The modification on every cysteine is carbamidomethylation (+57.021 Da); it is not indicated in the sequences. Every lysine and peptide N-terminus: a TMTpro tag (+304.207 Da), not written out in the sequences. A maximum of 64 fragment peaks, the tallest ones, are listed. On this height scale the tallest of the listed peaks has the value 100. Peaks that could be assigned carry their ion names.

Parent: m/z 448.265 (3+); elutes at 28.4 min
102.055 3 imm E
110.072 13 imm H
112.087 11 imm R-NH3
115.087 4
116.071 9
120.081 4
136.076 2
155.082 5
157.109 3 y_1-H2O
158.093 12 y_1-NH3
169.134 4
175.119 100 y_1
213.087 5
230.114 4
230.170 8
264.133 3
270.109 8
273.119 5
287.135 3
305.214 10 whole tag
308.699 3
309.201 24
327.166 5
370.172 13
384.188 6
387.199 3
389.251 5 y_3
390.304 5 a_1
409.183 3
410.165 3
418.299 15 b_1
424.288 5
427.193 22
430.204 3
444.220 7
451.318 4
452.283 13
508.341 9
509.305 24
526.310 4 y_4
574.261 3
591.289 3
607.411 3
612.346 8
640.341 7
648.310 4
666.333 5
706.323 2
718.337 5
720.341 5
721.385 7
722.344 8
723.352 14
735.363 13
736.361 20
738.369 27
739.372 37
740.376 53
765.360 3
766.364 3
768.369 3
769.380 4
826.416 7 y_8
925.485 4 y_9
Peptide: IVGGGEHTLR
Certainty: 0.99
Mods: only the fixed ones
Molecular formula: C52[13C]7H100N16[15N]2O17
Monoisotopic mass: 1341.7689 Da
Cleavages seen: 5 of 9
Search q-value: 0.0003
Order taken from the database: G3-E6, T8-L9

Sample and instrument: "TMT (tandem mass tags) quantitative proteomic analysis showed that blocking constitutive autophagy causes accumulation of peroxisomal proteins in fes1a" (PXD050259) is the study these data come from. The sample was sourced from Arabidopsis thaliana. enzyme=trypsin. The instrument in this experiment was Q Exactive HF; ions were fragmented by HCD.